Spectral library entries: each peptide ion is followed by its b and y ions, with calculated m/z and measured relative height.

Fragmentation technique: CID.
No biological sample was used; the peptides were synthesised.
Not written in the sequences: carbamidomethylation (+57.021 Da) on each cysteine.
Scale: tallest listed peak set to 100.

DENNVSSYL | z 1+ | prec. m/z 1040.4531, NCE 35
(473.163,6.0) = b(4)+; (568.298,3.0) = y(5)+; (572.231,54.0) = b(5)+
(659.263,13.0) = b(6)+; (682.341,2.0) = y(6)+; (746.295,19.0) = b(7)+
(796.384,5.0) = y(7)+; (909.358,100.0) = b(8)+

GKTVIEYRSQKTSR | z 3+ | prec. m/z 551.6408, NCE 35
(186.124,5.0) = b(2)+; (287.171,2.0) = b(3)+; (386.240,2.0) = b(4)+
(431.746,1.0) = y(7)++; (474.269,2.0) = b(8)++; (499.324,2.0) = b(5)+
(513.278,17.0) = y(8)++; (577.799,7.0) = y(9)++; (628.366,2.0) = b(6)+
(634.341,21.0) = y(10)++; (683.875,45.0) = y(11)++; (734.399,100.0) = y(12)++

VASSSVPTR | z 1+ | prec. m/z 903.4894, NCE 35
(258.145,5.7) = b(3)+; (373.219,100.0) = y(3)+; (432.209,22.6) = b(5)+
(472.288,52.8) = y(4)+; (531.277,9.4) = b(6)+; (559.320,32.1) = y(5)+
(628.330,17.0) = b(7)+; (646.352,47.2) = y(6)+; (729.378,1.9) = b(8)+
(733.384,18.9) = y(7)+; (804.421,9.4) = y(8)+

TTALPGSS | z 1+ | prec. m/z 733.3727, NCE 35
(347.156,100.0) = y(4)+; (387.224,3.0) = b(4)+; (460.240,9.0) = y(5)+
(484.277,2.0) = b(5)+; (531.277,4.0) = y(6)+; (541.298,3.0) = b(6)+
(628.330,19.0) = b(7)+

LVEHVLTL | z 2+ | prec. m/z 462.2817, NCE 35
(132.102,9.0) = y(1)+; (213.160,10.0) = b(2)+; (233.150,40.0) = y(2)+
(342.202,1.0) = b(3)+; (346.234,6.0) = y(3)+; (356.205,2.0) = y(6)++
(396.734,84.0) = b(7)++; (405.740,14.0) = y(7)++; (445.302,39.0) = y(4)+
(479.261,7.0) = b(4)+; (578.330,11.0) = b(5)+; (582.361,2.0) = y(5)+
(691.414,63.0) = b(6)+; (711.404,31.0) = y(6)+; (792.461,100.0) = b(7)+
(810.472,4.0) = y(7)+

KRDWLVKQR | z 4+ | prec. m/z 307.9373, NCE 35
(143.105,9.5) = b(2)++; (152.092,6.3) = y(2)++; (175.119,33.3) = y(1)+
(200.619,22.2) = b(3)++; (215.147,1.6) = y(5)+++; (216.140,7.9) = y(3)++
(265.674,25.4) = y(4)++; (266.826,3.2) = b(6)+++; (277.173,3.2) = y(6)+++
(285.203,17.5) = b(2)+; (293.658,12.7) = b(4)++; (303.178,46.0) = y(2)+
(315.515,6.3) = y(7)+++; (322.216,27.0) = y(5)++; (350.200,4.8) = b(5)++
(352.210,11.1) = b(8)+++; (367.549,46.0) = y(8)+++; (400.230,7.9) = b(3)+
(415.256,100.0) = y(6)++; (431.272,12.7) = y(3)+; (463.782,9.5) = b(7)++
(472.769,15.9) = y(7)++; (530.341,7.9) = y(4)+

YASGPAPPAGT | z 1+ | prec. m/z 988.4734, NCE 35
(345.177,3.0) = y(4)+; (442.230,100.0) = y(5)+; (513.267,1.0) = y(6)+
(547.251,2.0) = b(6)+; (610.320,7.0) = y(7)+; (644.304,3.0) = b(7)+
(667.341,16.0) = y(8)+; (741.357,1.0) = b(8)+; (754.373,19.0) = y(9)+
(812.394,29.0) = b(9)+; (825.410,1.0) = y(10)+; (869.415,23.0) = b(10)+

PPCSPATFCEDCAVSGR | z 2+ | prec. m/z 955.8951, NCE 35
(442.175,16.7) = b(4)+; (649.309,100.0) = y(6)+; (764.336,33.3) = y(7)+
(907.369,33.3) = y(16)++; (1053.409,33.3) = y(9)+; (1200.477,50.0) = y(10)+
(1262.482,66.7) = b(11)+; (1301.525,33.3) = y(11)+; (1469.615,100.0) = y(13)+
(1556.647,33.3) = y(14)+

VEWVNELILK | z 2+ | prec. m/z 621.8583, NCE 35
(229.118,20.0) = b(2)+; (260.197,8.0) = y(2)+; (373.281,10.0) = y(3)+
(415.198,16.0) = b(3)+; (486.365,12.0) = y(4)+; (507.803,53.0) = y(8)++
(514.266,11.0) = b(4)+; (572.324,5.0) = y(9)++; (615.408,6.0) = y(5)+
(729.451,44.0) = y(6)+; (757.352,4.0) = b(6)+; (828.519,31.0) = y(7)+
(870.436,7.0) = b(7)+; (983.520,9.0) = b(8)+; (1014.598,100.0) = y(8)+
(1096.604,7.0) = b(9)+; (1143.641,2.0) = y(9)+

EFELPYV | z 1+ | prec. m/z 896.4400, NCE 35
(281.150,4.0) = y(2)+; (378.202,100.0) = y(3)+; (406.161,9.0) = b(3)+
(491.286,13.0) = y(4)+; (519.245,14.0) = b(4)+; (616.298,5.0) = b(5)+
(620.329,3.0) = y(5)+; (779.361,25.0) = b(6)+

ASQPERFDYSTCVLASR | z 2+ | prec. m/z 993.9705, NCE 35
(333.188,1.0) = y(3)+; (446.272,4.0) = y(4)+; (447.229,1.0) = y(8)++
(513.230,2.0) = b(5)+; (545.341,2.0) = y(5)+; (547.749,1.0) = b(9)++
(591.265,1.0) = b(10)++; (641.789,1.0) = b(11)++; (659.808,1.0) = y(11)++
(669.331,5.0) = b(6)+; (705.371,4.0) = y(6)+; (721.804,2.0) = b(12)++
(737.859,18.0) = y(12)++; (771.338,2.0) = b(13)++; (806.419,6.0) = y(7)+
(816.400,4.0) = b(7)+; (850.907,14.0) = y(14)++; (863.399,2.0) = b(15)++
(893.451,12.0) = y(8)+; (906.915,5.0) = b(16)++; (914.936,4.0) = y(15)++
(931.427,100.0) = b(8)+; (958.452,10.0) = y(16)++; (1056.514,93.0) = y(9)+
(1094.490,6.0) = b(9)+; (1171.541,10.0) = y(10)+; (1181.522,3.0) = b(10)+
(1282.570,4.0) = b(11)+; (1318.610,17.0) = y(11)+; (1442.600,3.0) = b(12)+
(1541.669,6.0) = b(13)+; (1654.753,5.0) = b(14)+; (1725.790,2.0) = b(15)+
(1812.822,7.0) = b(16)+

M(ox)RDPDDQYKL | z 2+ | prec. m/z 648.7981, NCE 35
(260.197,12.0) = y(2)+; (304.144,2.0) = b(2)+; (391.190,1.0) = y(6)++
(419.171,55.0) = b(3)+; (423.260,5.0) = y(3)+; (437.672,5.0) = b(7)++
(497.230,3.0) = y(8)++; (516.224,4.0) = b(4)+; (519.203,14.0) = b(8)++
(551.319,33.0) = y(4)+; (583.251,8.0) = b(9)++; (631.250,62.0) = b(5)+
(666.346,30.0) = y(5)+; (746.277,55.0) = b(6)+; (874.336,43.0) = b(7)+
(878.425,61.0) = y(7)+; (993.452,4.0) = y(8)+; (1037.399,100.0) = b(8)+
(1165.494,2.0) = b(9)+